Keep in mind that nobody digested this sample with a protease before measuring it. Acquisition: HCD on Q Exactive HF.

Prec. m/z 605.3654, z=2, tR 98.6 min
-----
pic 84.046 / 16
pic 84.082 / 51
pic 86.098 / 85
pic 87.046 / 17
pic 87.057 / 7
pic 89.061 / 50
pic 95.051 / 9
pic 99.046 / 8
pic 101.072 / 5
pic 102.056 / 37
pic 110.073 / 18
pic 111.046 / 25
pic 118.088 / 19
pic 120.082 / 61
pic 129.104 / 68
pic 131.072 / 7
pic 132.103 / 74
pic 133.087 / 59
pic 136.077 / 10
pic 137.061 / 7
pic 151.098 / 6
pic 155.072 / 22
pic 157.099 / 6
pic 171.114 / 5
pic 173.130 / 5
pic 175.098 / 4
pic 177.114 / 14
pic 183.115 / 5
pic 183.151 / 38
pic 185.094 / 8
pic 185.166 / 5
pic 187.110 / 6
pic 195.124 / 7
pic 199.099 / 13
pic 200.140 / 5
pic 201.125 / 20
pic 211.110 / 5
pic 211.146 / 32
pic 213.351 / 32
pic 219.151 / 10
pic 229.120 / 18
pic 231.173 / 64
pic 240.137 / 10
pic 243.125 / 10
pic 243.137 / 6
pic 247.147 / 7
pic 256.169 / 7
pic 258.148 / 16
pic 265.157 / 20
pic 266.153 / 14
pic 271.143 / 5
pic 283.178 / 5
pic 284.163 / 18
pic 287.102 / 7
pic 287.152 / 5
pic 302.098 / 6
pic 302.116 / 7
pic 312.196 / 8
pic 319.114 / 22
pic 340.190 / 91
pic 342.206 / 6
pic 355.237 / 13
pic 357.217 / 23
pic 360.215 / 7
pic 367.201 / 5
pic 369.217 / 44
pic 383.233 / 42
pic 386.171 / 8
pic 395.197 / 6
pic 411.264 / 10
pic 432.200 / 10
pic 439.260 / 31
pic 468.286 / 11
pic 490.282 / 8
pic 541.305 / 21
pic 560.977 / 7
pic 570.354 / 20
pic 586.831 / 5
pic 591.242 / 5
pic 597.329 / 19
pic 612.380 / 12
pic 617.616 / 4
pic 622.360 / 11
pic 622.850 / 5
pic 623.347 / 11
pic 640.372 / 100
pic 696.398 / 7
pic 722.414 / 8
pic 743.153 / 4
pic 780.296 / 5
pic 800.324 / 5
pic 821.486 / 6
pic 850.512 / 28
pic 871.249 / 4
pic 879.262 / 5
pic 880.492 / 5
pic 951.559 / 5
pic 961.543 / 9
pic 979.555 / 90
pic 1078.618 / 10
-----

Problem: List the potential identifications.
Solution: KEPSVVPIEVL, 99%

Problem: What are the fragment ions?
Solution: {"y1": 132.10, "y2": 231.17, "y3": 360.22, "y5": 570.35, "b2": 258.15, "b5": 541.31, "b6": 640.37, "b7^2+": 369.22, "b8": 850.51, "b9": 979.56, "b9^2+": 490.28, "b10": 1078.62, "y3-H2O": 342.21, "b2-H2O": 240.14, "b6-H2O": 622.36, "b6-NH3": 623.35, "b9-H2O": 961.54, "a6": 612.38, "a9": 951.56, "int(PSV-H2O)": 266.15, "int(PSV)": 284.16, "int(PIE)": 340.19, "int(PSVV)": 383.23, "int(VPIE)": 439.26, "imm E-H2O": 84.05, "imm K-NH3": 84.08, "imm L/I": 86.10, "imm E": 102.06}

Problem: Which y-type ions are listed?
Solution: y1, y2, y3 and y5.

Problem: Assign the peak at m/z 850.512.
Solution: You are looking at b8 at m/z 850.512, which corresponds to the first 8 residues (KEPSVVPI), charge 1+.

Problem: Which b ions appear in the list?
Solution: b2, b5, b6, b7, b8, b9 and b10.

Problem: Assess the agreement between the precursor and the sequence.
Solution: Since the calculated m/z is 605.3581, the error works out to +12.1 ppm.